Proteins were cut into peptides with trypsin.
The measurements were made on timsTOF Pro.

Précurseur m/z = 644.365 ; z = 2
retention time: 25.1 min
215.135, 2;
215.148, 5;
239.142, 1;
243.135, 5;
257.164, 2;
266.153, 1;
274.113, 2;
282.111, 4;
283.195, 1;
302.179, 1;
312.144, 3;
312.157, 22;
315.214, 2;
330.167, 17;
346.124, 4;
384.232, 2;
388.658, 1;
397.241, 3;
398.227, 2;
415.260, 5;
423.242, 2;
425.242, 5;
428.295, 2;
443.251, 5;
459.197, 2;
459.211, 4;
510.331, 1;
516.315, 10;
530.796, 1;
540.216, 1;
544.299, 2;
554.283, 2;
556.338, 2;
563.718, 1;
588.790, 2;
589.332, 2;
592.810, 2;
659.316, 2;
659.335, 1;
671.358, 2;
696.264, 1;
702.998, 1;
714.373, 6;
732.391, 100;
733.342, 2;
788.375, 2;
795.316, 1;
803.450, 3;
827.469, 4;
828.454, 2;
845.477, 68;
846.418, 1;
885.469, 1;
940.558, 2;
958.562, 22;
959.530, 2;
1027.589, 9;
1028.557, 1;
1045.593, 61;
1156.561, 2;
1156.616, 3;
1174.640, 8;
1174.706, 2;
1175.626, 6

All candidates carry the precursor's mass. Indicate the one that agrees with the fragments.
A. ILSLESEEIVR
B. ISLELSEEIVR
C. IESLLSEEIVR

C, i.e. IESLLSEEIVR.

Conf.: almost certain
What each peak is:
243.135 → b(2)
257.164 → y(2)-17
312.157 → b(3)-18
330.167 → b(3)
346.124 → internal SEE
415.260 → a(4)
423.242 → y(7)^2+
425.242 → b(4)-18
443.251 → b(4)
459.211 → internal LSEE
516.315 → y(4)
556.338 → b(5)
732.391 → y(6)
827.469 → y(7)-18
828.454 → y(7)-17
845.477 → y(7)
940.558 → y(8)-18
958.562 → y(8)
1027.589 → y(9)-18
1028.557 → y(9)-17
1045.593 → y(9)
1156.616 → y(10)-18
1174.640 → y(10)